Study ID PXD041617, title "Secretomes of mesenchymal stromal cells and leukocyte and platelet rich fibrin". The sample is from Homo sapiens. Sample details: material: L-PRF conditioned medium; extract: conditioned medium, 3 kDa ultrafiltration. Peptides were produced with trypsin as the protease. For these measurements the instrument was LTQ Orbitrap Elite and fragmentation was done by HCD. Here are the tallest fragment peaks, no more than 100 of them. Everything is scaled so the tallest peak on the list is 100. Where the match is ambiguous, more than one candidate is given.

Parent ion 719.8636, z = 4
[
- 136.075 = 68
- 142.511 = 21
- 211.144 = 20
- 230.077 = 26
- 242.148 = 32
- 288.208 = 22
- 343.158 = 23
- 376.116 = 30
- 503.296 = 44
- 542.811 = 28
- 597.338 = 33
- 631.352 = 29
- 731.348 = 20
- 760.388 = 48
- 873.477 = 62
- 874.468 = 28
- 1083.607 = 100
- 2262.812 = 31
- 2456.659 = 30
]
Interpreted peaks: y_2+ +LR = 288.208, y_5+ +GAS = 503.296, y_6+ +Q = 631.352, y_7+ +E = 760.388, y_8+ +L = 873.477, y_10+ +PL = 1083.607, y_11-H2O++ = 597.338, internal PL = 211.144, internal ND = 230.077, internal QL = 242.148, internal LND = 343.158, internal DME = 376.116, imm Y = 136.075
Proposed peptide: SEQLNDLTYDMEILQPLLEQGASLR [0.90]
Error: -0.7 ppm
Share of listed intensity explained: 77%
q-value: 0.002
From protein: Multimerin-1 (MMRN1, Q13201)
Residues: 636-660
Taxon: Homo sapiens
Cleavage: one end was not made by the enzyme
Residues the ladder does not order: S1-Q15, P16-L17, G21-S23, L24-R25